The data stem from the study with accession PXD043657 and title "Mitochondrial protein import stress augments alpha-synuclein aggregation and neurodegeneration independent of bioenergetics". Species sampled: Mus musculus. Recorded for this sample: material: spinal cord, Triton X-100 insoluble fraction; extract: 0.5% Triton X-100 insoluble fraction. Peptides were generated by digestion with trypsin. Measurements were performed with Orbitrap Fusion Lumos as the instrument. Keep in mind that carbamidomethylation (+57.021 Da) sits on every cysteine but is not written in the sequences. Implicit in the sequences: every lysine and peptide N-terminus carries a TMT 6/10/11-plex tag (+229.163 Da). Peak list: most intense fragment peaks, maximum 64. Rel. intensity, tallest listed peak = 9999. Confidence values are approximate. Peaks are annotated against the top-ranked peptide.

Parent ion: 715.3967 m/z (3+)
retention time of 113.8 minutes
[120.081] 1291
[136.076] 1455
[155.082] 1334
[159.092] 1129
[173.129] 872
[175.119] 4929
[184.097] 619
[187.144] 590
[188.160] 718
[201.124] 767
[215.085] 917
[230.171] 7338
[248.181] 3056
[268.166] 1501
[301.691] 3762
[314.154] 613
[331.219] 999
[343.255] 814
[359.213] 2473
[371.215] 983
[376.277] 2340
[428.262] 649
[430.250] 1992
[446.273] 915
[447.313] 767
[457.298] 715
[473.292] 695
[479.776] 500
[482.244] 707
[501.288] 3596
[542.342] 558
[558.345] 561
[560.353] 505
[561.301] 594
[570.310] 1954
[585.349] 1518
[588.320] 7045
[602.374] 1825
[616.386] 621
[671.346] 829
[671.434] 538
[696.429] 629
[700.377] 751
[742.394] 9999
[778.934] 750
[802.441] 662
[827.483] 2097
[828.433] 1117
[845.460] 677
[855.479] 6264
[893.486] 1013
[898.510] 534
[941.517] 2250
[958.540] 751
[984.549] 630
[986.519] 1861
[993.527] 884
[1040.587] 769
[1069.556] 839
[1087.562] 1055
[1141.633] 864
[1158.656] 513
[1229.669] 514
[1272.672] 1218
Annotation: int PG (155.082), int TV-CO (173.129), y1 (175.119), int TV (201.124), tag ion (230.171), int PGL (268.166), y5++ (301.691), y2 (331.219), b1 (359.213), y3-NH3 (371.215), int TLGR (428.262), b2 (430.250), a3 (473.292), y8++ (479.776), b3 (501.288), b4-H2O (570.310), y5-NH3 (585.349), b4 (588.320), y5 (602.374), y6-NH3 (700.377), b6 (742.394), y14++ (778.934), a7 (827.483), y7-NH3 (828.433), y7 (845.460), b7 (855.479), y17++ (893.486), y8-NH3 (941.517), y8 (958.540), b8 (986.519), y9-NH3 (1040.587), b9-H2O (1069.556), b9 (1087.562), y10-NH3 (1141.633), y10 (1158.656), y11-NH3 (1272.672)
ID: EAASPGLMTVLQDTLGRR (99%)
Precursor mass error: +2.8 ppm; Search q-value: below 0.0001; From protein: Advillin (Avil, O88398); Location: 213-230; Neutral mass: 2143.168 Da